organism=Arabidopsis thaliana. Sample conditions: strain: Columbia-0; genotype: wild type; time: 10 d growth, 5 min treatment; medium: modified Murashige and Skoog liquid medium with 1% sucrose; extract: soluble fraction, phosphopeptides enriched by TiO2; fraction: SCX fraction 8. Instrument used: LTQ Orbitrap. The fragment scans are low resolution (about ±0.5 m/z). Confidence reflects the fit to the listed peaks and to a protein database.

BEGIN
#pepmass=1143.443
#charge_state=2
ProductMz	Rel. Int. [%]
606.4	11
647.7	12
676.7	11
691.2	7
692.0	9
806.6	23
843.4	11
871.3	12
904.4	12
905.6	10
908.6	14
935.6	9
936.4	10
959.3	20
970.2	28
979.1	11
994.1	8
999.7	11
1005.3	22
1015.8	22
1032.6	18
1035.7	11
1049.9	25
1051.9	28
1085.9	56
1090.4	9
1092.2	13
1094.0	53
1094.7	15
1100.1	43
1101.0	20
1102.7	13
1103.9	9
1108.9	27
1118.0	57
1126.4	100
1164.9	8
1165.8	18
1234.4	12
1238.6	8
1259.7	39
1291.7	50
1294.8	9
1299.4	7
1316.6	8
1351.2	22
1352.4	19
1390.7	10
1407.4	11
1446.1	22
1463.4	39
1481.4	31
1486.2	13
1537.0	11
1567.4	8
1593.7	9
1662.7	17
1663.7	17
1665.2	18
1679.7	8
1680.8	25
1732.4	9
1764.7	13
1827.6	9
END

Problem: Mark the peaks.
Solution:
* 806.6 = y7
* 935.6 = y8 +E
* 647.7 = y11++ +EDN
* 1593.7 = y14 +GEN
* 1680.8 = y15 +S
* 1827.6 = y16 +M(ox)
* 979.1 = y17++ +E
* 1100.1 = y19++ +LE
* 606.4 = b5
* 1032.6 = y9-NH3
* 1390.7 = y12-NH3

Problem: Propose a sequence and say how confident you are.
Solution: SLEEM(ox)SGENEDNENSNNDSR (confidence 0.99)

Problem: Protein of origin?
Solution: Inorganic phosphate transporter 1-4 (PHT1-4, Q96303), residues 510 to 529.

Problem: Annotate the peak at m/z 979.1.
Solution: Ion y17++ is the peak at m/z 979.1: the last 17 residues (EMSGENEDNENSNNDSR), charge 2+.

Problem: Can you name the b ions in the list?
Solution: b5.

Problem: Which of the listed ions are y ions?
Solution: y7, y8, y11, y14, y15, y16, y17 and y19.